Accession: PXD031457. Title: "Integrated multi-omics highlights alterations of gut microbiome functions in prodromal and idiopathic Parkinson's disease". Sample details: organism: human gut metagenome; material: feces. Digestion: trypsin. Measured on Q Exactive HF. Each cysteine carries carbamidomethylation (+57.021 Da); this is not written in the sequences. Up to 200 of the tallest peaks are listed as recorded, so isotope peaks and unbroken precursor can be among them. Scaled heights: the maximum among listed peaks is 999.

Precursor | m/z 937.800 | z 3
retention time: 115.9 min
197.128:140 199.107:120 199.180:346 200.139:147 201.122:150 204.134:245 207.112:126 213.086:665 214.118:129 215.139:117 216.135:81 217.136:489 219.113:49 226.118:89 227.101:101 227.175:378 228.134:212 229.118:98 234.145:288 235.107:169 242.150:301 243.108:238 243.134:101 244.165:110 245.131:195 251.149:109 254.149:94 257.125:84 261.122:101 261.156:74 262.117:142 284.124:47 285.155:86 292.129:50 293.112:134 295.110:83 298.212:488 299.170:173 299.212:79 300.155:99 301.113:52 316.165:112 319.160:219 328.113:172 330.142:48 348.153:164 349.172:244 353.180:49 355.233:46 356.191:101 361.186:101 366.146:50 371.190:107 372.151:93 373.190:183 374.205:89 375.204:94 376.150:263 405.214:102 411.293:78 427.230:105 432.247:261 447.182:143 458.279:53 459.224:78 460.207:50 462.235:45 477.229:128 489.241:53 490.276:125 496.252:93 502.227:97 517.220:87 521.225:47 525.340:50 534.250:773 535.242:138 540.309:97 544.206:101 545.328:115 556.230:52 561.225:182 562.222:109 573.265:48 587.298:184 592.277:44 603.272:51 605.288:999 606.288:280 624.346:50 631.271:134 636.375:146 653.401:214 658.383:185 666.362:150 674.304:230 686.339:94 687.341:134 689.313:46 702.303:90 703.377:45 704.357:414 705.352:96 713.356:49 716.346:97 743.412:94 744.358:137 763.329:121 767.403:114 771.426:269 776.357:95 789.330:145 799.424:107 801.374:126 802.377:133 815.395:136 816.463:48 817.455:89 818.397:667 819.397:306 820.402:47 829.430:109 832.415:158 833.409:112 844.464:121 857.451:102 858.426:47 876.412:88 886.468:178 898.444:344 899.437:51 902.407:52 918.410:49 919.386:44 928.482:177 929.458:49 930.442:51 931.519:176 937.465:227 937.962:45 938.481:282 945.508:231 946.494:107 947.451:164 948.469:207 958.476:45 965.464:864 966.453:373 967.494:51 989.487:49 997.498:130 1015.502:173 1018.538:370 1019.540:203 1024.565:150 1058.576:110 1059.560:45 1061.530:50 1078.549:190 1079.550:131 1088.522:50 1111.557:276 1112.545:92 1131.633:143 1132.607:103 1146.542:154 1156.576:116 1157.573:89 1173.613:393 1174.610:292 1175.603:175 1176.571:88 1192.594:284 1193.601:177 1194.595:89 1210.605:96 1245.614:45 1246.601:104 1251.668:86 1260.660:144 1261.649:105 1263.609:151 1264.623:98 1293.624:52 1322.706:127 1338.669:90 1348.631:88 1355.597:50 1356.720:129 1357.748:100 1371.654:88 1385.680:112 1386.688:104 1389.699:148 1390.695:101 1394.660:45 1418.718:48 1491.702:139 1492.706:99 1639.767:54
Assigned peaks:
y2+	234.15
y3+	349.17
y4+	477.23
y5+	534.25
y6+	605.29
y7+	704.36
y8+	818.40
y9+	965.46
y10+	1078.55
y11+	1192.59
b2+	227.18
b3+	298.21
b4+	411.29
b5+	525.34
b6+	653.40
b7+	816.46
b8+	945.51
b9+	1058.58
b10+	1173.61
b12+	1385.68
y2-H2O+	216.14
y4-H2O+	459.22
y4-NH3+	460.21
y5-NH3+	517.22
y7-H2O+	686.34
y8-NH3+	801.37
y9-H2O+	947.45
y10-NH3+	1061.53
y12-H2O+	1245.61
y12-NH3+	1246.60
b6-NH3+	636.38
b7-NH3+	799.42
b8-NH3+	928.48
b10-NH3+	1156.58
a2+	199.18
int. VAG	228.13
int. AGQ	257.13
int. NVA	285.16
int. ALN	299.17
int. GQD	301.11
int. DPD	328.11
int. LNQ	356.19
int. FNV	361.19
int. AGQD	372.15
int. NLF	375.20
int. PDY	376.15
int. ALNQ	427.23
int. YANL	462.24
int. NLFN	489.24
int. YELD	521.23
int. PDYAN	561.23
b3+ M+1	299.21
y6+ M+1	606.29
y8+ M+1	819.40
y8+ M+2	820.40
y10+ M+1	1079.55
b10-NH3+ M+1	1157.57
b10+ M+1	1174.61
b10+ M+2	1175.60
y11+ M+1	1193.60
y11+ M+2	1194.60
b12+ M+1	1386.69
Candidates:
- IIALNQYELDPDYANLFNVAGQDSK (0.99)
PTMs: none; Molecular formula: C126H191N31O42; Bonds covered: 20 of 24; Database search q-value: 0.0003; Precursor neutral mass: 2810.378 Da